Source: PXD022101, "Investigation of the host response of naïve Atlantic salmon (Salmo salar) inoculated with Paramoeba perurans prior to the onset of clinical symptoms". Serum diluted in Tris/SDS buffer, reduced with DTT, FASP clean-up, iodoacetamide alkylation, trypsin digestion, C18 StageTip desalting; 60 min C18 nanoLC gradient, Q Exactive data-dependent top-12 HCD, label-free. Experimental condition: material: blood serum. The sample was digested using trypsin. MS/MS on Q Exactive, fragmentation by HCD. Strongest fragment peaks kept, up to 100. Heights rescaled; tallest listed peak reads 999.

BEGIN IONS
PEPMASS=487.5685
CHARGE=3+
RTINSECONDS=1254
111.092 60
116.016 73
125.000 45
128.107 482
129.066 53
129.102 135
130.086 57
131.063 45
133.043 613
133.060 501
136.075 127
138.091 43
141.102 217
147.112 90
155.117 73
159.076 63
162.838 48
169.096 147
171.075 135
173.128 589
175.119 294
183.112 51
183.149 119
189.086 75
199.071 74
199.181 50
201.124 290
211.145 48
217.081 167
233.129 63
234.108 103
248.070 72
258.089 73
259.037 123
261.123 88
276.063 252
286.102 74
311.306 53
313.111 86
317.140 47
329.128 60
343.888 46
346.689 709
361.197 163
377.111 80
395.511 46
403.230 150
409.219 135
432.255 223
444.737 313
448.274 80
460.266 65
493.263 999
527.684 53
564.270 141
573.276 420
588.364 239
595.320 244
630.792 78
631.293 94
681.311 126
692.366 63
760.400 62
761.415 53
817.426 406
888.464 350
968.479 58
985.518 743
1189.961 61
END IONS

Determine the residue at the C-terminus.
Arginine (R)

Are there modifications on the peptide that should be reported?
Yes, it bears carbamidomethylation on C4.

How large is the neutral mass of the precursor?
M = (m/z − 1.00728) × 3 = 1459.684 Da.

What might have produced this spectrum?
VTDC(+57.02)PAGGDKVWR (prob. 0.99)

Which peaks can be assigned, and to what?
129.066 → internal-AG
133.043 → C(cam) immonium
141.102 → internal-PA-CO
169.096 → internal-PA
173.128 → a2
175.119 → y1
183.112 → b2-H2O
189.086 → internal-TD-CO
199.071 → internal-TD-H2O
201.124 → b2
217.081 → internal-TD
248.070 → internal-DC(+57.02)-CO
258.089 → internal-C(+57.02)P
276.063 → internal-DC(+57.02)
329.128 → internal-C(+57.02)PA
361.197 → y2
377.111 → internal-TDC(+57.02)
409.219 → y7^2
444.737 → y8^2
460.266 → y3
493.263 → y9^2
564.270 → y10-H2O^2
573.276 → y10^2
588.364 → y4
630.792 → y11^2
631.293 → y11^2 M+1
681.311 → y12^2
760.400 → y6
817.426 → y7
888.464 → y8
968.479 → y9-NH3
985.518 → y9